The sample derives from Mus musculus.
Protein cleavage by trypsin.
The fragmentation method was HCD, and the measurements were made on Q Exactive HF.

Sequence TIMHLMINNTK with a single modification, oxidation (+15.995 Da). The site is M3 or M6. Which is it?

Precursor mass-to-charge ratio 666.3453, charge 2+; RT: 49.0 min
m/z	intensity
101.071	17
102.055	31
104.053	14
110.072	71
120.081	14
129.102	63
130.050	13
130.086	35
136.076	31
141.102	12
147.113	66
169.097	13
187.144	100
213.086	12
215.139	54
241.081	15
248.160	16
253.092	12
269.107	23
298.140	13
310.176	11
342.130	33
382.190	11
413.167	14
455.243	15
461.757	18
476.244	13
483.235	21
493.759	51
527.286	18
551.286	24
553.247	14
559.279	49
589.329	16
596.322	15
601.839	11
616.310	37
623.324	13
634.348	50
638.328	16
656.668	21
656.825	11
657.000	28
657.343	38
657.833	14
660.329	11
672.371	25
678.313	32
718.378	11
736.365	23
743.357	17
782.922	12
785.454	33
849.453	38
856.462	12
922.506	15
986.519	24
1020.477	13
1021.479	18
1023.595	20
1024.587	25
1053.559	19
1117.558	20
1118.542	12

The ion evidence from y8^2 at 493.759, y7 at 849.453 and y8 at 986.519 matches a modified M6 and not a modification on M3. Modification site M6, peptide TIMHLM(+15.99)INNTK.

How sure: 99%
Explained peaks:
- 104.053: imm. M
- 110.072: imm. H
- 129.102: y1-18
- 130.086: y1-17
- 147.113: y1
- 187.144: a2
- 215.139: b2
- 248.160: y2
- 269.107: internal MH
- 382.190: internal IMH
- 455.243: a4
- 461.757: y8-64^2
- 476.244: y4
- 483.235: b4
- 493.759: y8^2
- 559.279: y9^2
- 589.329: y5
- 596.322: b5
- 634.348: p-64^2
- 657.343: p-18^2
- 657.833: p-17^2
- 672.371: y6-64
- 736.365: y6
- 743.357: b6
- 785.454: y7-64
- 849.453: y7
- 922.506: y8-64
- 986.519: y8
- 1117.558: y9